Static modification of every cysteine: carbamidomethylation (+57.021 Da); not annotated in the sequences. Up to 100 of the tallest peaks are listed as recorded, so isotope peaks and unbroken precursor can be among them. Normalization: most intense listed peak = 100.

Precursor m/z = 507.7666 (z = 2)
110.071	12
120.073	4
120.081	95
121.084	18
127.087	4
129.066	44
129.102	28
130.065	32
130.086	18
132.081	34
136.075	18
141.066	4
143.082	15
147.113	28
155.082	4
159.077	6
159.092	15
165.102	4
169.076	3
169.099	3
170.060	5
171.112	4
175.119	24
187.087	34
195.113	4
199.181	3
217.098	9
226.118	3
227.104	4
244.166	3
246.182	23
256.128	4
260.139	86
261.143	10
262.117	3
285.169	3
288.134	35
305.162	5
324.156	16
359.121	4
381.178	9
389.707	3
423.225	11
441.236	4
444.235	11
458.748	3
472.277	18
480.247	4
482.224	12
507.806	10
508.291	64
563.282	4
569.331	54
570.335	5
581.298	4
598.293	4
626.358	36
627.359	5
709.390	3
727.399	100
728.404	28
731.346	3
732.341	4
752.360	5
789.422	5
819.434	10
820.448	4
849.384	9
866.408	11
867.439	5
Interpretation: TWTGPPEVK 99%
PTMs: none | Molecular formula: C47H71N11O14 | Precursor error: +0.4 ppm | Intensity explained: 51% | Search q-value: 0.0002
Peak assignments: 727.399 y7+, 260.139 a2+, 569.331 y5+, 626.358 y6+, 288.134 b2+, 147.113 y1+, 728.404 y7+ 13C, 129.102 y1-H2O+, 246.182 y2+, 472.277 y4+, 130.086 y1-NH3+, 324.156 int(PPE), 159.092 imm W, 423.225 int(PPEV), 261.143 a2+ 13C, 381.178 int(GPPE), 159.077 int(TG), 305.162 y6-NH3++, 570.335 y5+ 13C, 627.359 y6+ 13C, 155.082 int(GP), 256.128 int(TGP), 127.087 int(GP-CO), 141.066 int(TG-H2O), 227.104 int(PE), 195.113 int(PP), 709.390 y7-H2O+, 285.169 y5++

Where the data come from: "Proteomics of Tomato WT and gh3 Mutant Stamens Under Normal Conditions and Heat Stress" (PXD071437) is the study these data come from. Species: Solanum lycopersicum. The sample: strain: Micro-Tom; material: stamens from 10 mm floral buds. The digesting enzyme was trypsin. Acquisition instrument: Q Exactive.